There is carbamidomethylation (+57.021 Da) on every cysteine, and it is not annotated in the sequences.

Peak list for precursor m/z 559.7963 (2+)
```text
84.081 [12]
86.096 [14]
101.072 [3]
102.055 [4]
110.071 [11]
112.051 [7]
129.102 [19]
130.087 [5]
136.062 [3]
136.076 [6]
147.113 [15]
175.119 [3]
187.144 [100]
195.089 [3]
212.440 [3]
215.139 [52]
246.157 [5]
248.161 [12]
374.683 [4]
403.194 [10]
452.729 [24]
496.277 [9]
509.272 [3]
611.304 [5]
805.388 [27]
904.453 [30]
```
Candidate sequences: not identified

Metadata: Source organism: Caenorhabditis elegans. Sample conditions: material: whole animals, neuronal proteins labelled by TurboID; genotype: pkc-1(nj3) loss of function; pan-neuronal TurboID; time: young adult; extract: streptavidin-enriched proteins, phosphopeptides. Proteins were cut into peptides with trypsin. Setup: Q Exactive HF, HCD.